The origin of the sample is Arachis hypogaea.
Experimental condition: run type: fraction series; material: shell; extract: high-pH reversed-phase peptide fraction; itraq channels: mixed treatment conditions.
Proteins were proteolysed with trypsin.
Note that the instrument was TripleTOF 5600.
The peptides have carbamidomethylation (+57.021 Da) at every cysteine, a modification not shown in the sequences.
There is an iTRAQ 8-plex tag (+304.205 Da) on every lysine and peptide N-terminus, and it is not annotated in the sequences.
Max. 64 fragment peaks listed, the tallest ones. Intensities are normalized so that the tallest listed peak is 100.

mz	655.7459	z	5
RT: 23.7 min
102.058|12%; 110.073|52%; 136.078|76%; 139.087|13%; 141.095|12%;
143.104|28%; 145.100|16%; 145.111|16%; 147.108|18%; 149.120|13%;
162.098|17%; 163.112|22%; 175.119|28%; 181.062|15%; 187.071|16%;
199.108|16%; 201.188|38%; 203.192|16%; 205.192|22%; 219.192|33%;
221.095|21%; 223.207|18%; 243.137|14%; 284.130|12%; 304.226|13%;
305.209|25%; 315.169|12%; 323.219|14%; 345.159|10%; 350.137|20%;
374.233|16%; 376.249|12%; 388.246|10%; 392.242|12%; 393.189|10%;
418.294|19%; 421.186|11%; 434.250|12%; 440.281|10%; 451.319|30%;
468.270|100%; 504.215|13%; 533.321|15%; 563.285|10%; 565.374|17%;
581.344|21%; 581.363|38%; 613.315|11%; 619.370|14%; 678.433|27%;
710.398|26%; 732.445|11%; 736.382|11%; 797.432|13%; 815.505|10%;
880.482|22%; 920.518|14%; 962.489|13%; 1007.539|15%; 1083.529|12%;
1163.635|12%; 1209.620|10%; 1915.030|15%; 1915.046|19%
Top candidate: YIESTYGELPEGHTTLLNHHLNK (probable, 90%)
Monoisotopic mass: 3273.7243 Da; Share of listed intensity explained: 36%; Bond coverage: 8 of 22
Assignments: 451.319 [y1]; 678.433 [y3]; 815.505 [y4]; 1915.046 [y14]; 468.270 [b1]; 581.363 [b2]; 710.398 [b3]; 797.432 [b4]; 880.482 [b5-H2O]; 440.281 [a1]; 350.137 [YGE internal]; 421.186 [PEGH internal]; 110.073 [imm(H)]; 136.078 [imm(Y)]